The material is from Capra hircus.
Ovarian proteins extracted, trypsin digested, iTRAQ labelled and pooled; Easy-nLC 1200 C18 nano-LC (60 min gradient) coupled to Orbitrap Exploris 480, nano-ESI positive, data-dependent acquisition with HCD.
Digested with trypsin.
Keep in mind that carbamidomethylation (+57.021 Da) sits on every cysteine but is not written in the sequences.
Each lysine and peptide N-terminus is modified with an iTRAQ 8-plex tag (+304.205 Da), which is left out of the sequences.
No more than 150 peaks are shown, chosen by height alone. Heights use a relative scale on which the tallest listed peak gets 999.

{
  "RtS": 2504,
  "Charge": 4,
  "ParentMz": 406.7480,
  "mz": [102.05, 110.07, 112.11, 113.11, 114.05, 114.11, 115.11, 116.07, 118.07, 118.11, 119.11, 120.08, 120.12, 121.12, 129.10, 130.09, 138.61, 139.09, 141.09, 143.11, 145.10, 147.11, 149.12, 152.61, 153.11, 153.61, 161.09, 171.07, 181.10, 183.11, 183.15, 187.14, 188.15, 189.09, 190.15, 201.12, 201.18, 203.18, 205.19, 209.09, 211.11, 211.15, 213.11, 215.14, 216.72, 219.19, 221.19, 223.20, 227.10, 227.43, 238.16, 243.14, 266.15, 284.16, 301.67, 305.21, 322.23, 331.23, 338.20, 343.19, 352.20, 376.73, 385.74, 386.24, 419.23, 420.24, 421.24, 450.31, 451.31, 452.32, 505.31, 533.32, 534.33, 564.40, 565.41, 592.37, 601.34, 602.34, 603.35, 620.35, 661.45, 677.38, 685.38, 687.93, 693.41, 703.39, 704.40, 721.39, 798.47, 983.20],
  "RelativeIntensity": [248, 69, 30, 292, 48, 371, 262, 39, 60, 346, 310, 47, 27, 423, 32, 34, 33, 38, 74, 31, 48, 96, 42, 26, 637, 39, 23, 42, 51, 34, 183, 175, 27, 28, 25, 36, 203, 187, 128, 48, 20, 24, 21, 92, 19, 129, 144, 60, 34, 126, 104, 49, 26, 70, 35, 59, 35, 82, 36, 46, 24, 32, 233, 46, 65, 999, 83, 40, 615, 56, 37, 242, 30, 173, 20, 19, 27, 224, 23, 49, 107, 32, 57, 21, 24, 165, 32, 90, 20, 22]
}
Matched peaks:
mz,ion
451.31,y1
564.40,y2
661.45,y3
331.23,y3 2+
420.24,b1
533.32,b2
620.35,b3
721.39,b4
602.34,b3-H2O
703.39,b4-H2O
102.05,immonium E
305.21,intact tag
113.11,reporter ion
114.11,reporter ion
115.11,reporter ion
118.11,reporter ion
119.11,reporter ion
120.12,reporter ion
121.12,reporter ion
421.24,b1 isotope
452.32,y1 isotope
565.41,y2 isotope
603.35,b3-H2O isotope
Possible identities: {"DLSTIEPLK": 0.65, "DISTLEPLK": 0.35}
The I/L forms fit the peaks equally well.
Measured neutral mass: 1622.963 Da